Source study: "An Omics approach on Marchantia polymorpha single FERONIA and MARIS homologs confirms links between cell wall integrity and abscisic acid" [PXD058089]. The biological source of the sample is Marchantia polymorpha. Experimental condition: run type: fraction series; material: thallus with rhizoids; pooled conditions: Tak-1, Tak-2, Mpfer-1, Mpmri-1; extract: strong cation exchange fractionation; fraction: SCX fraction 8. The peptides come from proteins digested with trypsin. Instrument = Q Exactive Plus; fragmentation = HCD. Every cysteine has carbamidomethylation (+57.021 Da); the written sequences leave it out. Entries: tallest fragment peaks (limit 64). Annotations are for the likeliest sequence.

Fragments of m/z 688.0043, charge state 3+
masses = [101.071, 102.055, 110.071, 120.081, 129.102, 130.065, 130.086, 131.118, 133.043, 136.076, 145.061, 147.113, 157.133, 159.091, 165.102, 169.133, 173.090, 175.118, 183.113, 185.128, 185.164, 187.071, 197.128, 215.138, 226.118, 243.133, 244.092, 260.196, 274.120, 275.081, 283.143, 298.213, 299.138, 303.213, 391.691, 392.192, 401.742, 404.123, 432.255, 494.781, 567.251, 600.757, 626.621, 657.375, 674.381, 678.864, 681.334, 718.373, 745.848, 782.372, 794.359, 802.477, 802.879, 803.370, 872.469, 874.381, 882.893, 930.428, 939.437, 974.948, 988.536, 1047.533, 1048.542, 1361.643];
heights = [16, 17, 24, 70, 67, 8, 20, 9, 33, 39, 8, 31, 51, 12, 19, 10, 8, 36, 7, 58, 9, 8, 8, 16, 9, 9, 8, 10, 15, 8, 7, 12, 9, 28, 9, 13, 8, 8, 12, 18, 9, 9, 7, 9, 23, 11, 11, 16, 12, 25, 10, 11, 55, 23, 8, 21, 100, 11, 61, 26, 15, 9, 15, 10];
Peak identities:
* 175.118 = y1 +R
* 303.213 = y2 +K
* 432.255 = y3 +E
* 674.381 = y5 +EI
* 802.477 = y6 +K
* 401.742 = y6^2
* 494.781 = y7^2 +W
* 681.334 = y10^2 +EED
* 802.879 = y12^2 +NE
* 882.893 = y13^2 +C
* 939.437 = y14^2 +I
* 974.948 = y15^2 +A
* 185.128 = b2 +LA
* 298.213 = b3 +I
* 794.359 = y12-NH3^2
* 874.381 = y13-NH3^2
* 930.428 = y14-H2O^2
* 157.133 = a2
* 215.138 = int(EI-CO)
* 243.133 = int(EI)
* 244.092 = int(NE)
* 274.120 = int(IC)
* 275.081 = int(CN)
* 404.123 = int(CNE)
* 102.055 = imm. E
* 133.043 = imm. C(cam)
* 159.091 = imm. W
Top hit: LAICNEEEDWKEIEKR
Probability correct: 0.99
PTMs: only the fixed ones | Precursor error: +3.6 ppm | Matched intensity: 53% | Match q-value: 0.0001 | Species: Marchantia polymorpha | Order taken from the database: N5-E6, E7-D9, E12-I13